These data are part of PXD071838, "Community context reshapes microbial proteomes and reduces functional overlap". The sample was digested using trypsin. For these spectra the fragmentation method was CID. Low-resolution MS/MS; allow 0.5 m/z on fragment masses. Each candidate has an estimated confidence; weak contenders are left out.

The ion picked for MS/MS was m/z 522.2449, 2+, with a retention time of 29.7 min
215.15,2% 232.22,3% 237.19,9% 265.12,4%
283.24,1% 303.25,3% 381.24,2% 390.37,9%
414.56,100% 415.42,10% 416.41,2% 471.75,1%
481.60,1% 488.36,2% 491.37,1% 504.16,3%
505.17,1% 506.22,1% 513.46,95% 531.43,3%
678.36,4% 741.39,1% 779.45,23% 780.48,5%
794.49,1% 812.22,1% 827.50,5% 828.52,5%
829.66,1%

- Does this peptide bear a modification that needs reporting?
  Yes, it has oxidation on M4.

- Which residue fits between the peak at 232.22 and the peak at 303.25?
  The distance between the peaks is 71.03, which fits the residue mass of alanine (A), 71.04.

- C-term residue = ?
  The residue is arginine (R).

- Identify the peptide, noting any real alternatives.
  #1 TYTM(+15.99)DLAGR - 99%

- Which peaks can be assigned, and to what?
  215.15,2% [?] 232.22,3% [y_2] 237.19,9% [a_2] 265.12,4% [b_2]
283.24,1% [?] 303.25,3% [y_3] 381.24,2% [y_7-H2O 2+] 390.37,9% [y_7 2+]
414.56,100% [?] 415.42,10% [?] 416.41,2% [?] 471.75,1% [?]
481.60,1% [?] 488.36,2% [?] 491.37,1% [?] 504.16,3% [?]
505.17,1% [?] 506.22,1% [?] 513.46,95% [p-H2O 2+] 531.43,3% [y_5]
678.36,4% [y_6] 741.39,1% [b_6] 779.45,23% [y_7] 780.48,5% [y_7 isotope]
794.49,1% [?] 812.22,1% [?] 827.50,5% [?] 828.52,5% [?]
829.66,1% [?]

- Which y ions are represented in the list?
  y2, y3, y5, y6 and y7.